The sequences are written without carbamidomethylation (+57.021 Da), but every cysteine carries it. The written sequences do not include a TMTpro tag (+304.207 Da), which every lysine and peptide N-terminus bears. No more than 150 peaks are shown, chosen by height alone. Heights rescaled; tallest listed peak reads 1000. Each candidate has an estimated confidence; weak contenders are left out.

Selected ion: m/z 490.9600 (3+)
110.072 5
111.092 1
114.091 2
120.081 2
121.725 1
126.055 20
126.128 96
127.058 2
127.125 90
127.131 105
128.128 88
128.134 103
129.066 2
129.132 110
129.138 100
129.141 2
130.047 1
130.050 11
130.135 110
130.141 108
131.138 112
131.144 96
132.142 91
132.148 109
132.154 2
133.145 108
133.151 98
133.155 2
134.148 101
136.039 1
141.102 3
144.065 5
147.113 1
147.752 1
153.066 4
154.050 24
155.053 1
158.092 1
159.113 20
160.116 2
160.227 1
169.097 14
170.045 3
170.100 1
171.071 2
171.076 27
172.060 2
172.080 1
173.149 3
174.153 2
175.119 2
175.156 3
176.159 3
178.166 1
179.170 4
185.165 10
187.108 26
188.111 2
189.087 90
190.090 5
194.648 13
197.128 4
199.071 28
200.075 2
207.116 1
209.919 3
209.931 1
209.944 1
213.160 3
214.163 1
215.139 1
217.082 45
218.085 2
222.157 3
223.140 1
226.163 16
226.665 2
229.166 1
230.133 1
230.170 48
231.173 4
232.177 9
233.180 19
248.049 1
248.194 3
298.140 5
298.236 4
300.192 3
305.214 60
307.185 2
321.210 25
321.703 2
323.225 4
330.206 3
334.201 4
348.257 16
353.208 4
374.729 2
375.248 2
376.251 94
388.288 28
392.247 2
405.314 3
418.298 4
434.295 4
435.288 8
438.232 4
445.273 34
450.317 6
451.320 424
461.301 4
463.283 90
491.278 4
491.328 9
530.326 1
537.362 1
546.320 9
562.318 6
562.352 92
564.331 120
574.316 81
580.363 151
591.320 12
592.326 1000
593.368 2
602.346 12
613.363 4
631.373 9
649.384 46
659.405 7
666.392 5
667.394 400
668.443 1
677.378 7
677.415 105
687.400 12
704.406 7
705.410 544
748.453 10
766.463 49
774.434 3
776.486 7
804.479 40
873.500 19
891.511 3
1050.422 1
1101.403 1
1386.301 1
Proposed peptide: ASEIVSEK, probability 0.99
Modified residues: only the fixed ones
Molecular formula: C52[13C]14H113N11[15N]4O21
Theoretical neutral mass: 1469.8587 Da
Explained intensity: 92%
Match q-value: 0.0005
Species: Python bivittatus
Precursor neutral mass: 1469.858 Da
Order taken from the database: none
Assignments: 592.326 [b3], 705.410 [b4], 451.320 [y1], 667.394 [y3], 580.363 [y2], 564.331 [a3], 131.138 [reporter], 129.132 [reporter], 130.135 [reporter], 132.148 [reporter], 130.141 [reporter], 133.145 [reporter], 127.131 [reporter], 677.415 [a4], 128.134 [reporter], 134.148 [reporter], 129.138 [reporter], 133.151 [reporter], 126.128 [reporter], 131.144 [reporter], 376.251 [b1], 562.352 [y2-H2O], 132.142 [reporter], 189.087 [internal SE-CO], 127.125 [reporter], 463.283 [b2], 128.128 [reporter], 574.316 [b3-H2O], 305.214 [cleaved tag], 766.463 [y4], 649.384 [y3-H2O], 217.082 [internal SE], 804.479 [b5], 445.273 [b2-H2O], 199.071 [internal SE-H2O], 187.108 [internal VS], 159.113 [internal VS-CO], 873.500 [b6-H2O], 348.257 [a1], 226.163 [y1++], 169.097 [internal VS-H2O], 687.400 [b4-H2O], 185.165 [internal IV-CO], 748.453 [y4-H2O], 435.288 [a2], 776.486 [a5], 190.090 [internal SE-CO iso1], 434.295 [y1-NH3], 334.201 [y3++], 213.160 [internal IV], 891.511 [b6], 300.192 [internal IVS], 218.085 [internal SE iso1], 160.116 [internal VS-CO iso1], 226.665 [y1++ iso1], 132.154 [reporter], 200.075 [internal SE-H2O iso1], 129.141 [reporter], 374.729 [y4-H2O++], 133.155 [reporter], 188.111 [internal VS iso1], 170.100 [internal VS-H2O iso1], 214.163 [internal IV iso1]

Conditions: Organism of origin: Python bivittatus. Conditions of this sample: material: heart ventricle tissue; mixed: pooled feeding timepoints (TMT multiplex). Proteolysis: trypsin. The spectra were recorded on Q Exactive HF-X. Charge deconvolution was applied to those fragments whose charge was readable.